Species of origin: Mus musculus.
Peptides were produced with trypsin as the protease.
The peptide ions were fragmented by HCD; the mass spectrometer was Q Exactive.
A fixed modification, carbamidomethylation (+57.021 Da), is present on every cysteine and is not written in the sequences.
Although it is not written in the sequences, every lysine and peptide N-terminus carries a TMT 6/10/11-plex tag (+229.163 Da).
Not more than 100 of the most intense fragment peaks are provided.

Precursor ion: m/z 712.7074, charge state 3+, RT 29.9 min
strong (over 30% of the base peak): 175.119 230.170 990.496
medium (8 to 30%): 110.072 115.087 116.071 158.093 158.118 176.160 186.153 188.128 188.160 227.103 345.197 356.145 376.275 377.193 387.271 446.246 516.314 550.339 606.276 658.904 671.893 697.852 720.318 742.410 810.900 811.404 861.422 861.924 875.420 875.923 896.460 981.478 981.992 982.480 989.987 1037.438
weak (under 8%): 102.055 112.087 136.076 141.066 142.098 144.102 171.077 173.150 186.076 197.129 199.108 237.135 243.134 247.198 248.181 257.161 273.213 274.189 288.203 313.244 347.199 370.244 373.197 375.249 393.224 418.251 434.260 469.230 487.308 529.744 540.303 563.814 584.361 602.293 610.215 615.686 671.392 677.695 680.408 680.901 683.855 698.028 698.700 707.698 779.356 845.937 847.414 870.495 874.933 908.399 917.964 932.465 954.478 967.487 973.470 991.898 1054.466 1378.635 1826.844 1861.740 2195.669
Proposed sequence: N(+0.98)TCNSTEKPEELVR 0.99
Cleavages seen: 11 of 13 | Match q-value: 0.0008 | Protein match: CapZ-interacting protein (Rcsd1, Q3UZA1) | Residues: 242-255
Peak assignments:
ion	m/z
cleaved tag	230.170
y1	175.119
b1	345.197
b11^2 13C	875.923
b8^2	697.852
y6	742.410
b11^2	875.420
y3	387.271
y4	516.314
int(PEE)	356.145
y7^2	550.339
b10^2 13C	811.404
b3	606.276
y1-NH3	158.093
y13^2	896.460
b10^2	810.900
b7	1037.438
b2	446.246
b4	720.318
immonium R-NH3	112.087
y2-NH3	257.161
b6	908.399
y3-NH3	370.244
immonium E	102.055
int(PEEL)	469.230
y2	274.189
int(EKP)	584.361
a2	418.251
y12^2	845.937